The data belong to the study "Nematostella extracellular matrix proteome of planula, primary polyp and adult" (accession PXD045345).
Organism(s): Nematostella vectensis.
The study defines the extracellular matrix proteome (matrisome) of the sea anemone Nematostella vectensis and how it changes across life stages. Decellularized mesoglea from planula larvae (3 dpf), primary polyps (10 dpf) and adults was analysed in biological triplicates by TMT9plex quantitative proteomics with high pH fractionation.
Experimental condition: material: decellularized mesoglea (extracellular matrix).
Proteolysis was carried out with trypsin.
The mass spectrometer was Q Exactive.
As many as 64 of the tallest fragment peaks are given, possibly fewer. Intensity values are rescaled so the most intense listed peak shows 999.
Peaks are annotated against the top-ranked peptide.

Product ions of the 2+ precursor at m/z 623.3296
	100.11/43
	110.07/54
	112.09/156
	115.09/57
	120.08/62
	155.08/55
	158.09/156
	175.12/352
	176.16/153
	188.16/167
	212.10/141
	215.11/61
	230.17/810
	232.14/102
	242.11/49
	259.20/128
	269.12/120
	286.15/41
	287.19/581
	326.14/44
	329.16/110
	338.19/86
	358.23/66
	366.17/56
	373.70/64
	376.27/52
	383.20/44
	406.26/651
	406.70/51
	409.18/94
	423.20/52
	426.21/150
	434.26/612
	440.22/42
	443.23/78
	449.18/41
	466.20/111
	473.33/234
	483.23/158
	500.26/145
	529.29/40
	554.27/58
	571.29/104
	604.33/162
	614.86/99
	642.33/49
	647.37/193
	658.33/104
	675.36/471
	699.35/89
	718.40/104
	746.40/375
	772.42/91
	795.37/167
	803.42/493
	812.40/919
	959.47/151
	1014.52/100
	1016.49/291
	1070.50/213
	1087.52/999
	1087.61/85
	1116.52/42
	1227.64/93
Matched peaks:
mz,ion
112.09,R-17 immonium
120.08,F immonium
155.08,int GP
158.09,y1-17
175.12,y1
212.10,int PN
215.11,y2-17
230.17,tag ion
232.14,y2
242.11,int P(ox)GA
259.20,a1
269.12,int GPN
286.15,y6^2
287.19,b1
326.14,int GPNG
329.16,y3-17
406.26,a2
406.70,y9^2
426.21,y4-17
434.26,b2
443.23,y4
483.23,y5-17
500.26,y5
529.29,b3-18
554.27,y6-17
571.29,y6
604.33,b4
642.33,y7
647.37,a5
675.36,b5
699.35,y8
718.40,a6
746.40,b6
795.37,y9-17
803.42,b7
812.40,y9
959.47,y10
1014.52,b9
Match: (tmt)-GFP(ox)GAAGPNGR
Certainty: 0.90
Next best: none in contention
PTMs: a TMT 6/10/11-plex tag on the N-terminus and oxidation on P3; Monoisotopic mass: 1244.6465 Da; Precursor mass error: -1.5 ppm; Intensity explained: 71%; Backbone bonds with an ion: 9 of 10; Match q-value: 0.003; Protein's organism: Nematostella vectensis; Precursor neutral mass: 1244.645 Da; Residues whose order the peaks leave open: P8-N9